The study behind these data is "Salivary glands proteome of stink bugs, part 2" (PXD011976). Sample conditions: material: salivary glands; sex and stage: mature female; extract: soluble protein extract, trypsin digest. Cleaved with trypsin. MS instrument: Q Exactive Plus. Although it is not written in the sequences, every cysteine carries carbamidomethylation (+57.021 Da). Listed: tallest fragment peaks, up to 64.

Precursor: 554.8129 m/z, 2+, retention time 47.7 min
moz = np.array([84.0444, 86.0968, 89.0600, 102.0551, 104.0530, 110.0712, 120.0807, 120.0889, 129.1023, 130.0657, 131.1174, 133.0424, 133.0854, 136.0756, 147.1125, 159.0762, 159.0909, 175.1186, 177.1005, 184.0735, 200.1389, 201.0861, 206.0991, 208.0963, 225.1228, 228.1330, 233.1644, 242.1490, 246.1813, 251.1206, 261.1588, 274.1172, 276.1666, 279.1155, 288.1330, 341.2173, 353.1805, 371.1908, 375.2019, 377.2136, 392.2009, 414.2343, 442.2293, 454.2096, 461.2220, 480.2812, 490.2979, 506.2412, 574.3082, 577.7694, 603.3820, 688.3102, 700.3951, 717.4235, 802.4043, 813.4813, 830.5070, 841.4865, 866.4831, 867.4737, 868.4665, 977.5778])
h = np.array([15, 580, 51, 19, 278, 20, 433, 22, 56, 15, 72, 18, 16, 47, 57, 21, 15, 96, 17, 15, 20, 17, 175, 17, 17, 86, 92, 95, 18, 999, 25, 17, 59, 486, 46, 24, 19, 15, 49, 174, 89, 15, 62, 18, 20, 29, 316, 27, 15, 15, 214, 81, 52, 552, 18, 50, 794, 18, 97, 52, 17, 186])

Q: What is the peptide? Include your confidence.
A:
  MFLNLLTTR: 99%

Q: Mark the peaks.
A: 251.1206 a2+, 830.5070 y7+, 86.0968 immonium L/I, 717.4235 y6+, 279.1155 b2+, 120.0807 immonium F, 490.2979 y4+, 104.0530 immonium M, 603.3820 y5+, 977.5778 y8+, 377.2136 y3+, 175.1186 y1+, 233.1644 internal FL-CO, 392.2009 b3+, 228.1330 internal LN, 276.1666 y2+, 700.3951 y6-NH3+, 813.4813 y7-NH3+, 375.2019 internal FLN, 480.2812 y8-H2O++, 506.2412 b4+, 261.1588 internal FL, 341.2173 internal LNL, 200.1389 internal LN-CO

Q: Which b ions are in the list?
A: b2, b3 and b4.

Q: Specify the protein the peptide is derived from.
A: GTP-binding protein 1 (NEZAVI_LOCUS8733, A0A9P0MJF3), residues 350 to 358.

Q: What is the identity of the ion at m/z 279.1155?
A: At m/z 279.1155: b2+, corresponding to the first 2 residues (MF), charge 1+.

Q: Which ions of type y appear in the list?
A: y1, y2, y3, y4, y5, y6, y7 and y8.